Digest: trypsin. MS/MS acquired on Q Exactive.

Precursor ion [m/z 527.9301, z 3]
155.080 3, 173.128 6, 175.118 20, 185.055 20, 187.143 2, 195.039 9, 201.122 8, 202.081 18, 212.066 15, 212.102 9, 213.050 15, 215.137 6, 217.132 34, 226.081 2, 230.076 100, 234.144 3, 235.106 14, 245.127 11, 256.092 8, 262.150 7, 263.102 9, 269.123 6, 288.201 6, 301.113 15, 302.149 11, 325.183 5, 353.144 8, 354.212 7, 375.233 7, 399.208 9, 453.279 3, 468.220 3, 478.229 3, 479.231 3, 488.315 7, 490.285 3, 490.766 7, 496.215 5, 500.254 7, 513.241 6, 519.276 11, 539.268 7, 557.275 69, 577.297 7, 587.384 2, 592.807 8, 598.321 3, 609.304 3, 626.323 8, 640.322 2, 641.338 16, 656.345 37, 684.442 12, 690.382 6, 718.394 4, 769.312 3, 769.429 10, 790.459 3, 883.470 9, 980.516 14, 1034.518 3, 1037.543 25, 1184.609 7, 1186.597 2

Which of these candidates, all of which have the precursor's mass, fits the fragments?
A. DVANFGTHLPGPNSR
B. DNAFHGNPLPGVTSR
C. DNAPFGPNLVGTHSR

C
How many b and y ions does each candidate match? 3 for A, 5 for B and 17 for C.

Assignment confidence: 99%
Annotation: 175.118 -> y1+ +R, 262.150 -> y2+ +S, 399.208 -> y3+ +H, 500.254 -> y4+ +T, 557.275 -> y5+ +G, 656.345 -> y6+ +V, 769.429 -> y7+ +L, 883.470 -> y8+ +N, 980.516 -> y9+ +P, 490.766 -> y9++, 1037.543 -> y10+ +G, 519.276 -> y10++, 1184.609 -> y11+ +F, 592.807 -> y11++, 641.338 -> y12++ +P, 230.076 -> b2+ +DN, 301.113 -> b3+ +A, 539.268 -> y5-H2O+, 212.066 -> b2-H2O+, 213.050 -> b2-NH3+, 202.081 -> a2+, 155.080 -> GP internal, 212.102 -> PN internal, 217.132 -> PF-CO internal, 245.127 -> PF internal, 269.123 -> GPN internal, 302.149 -> PFG internal, 325.183 -> PNL internal, 513.241 -> PFGPN internal, 626.323 -> PFGPNL internal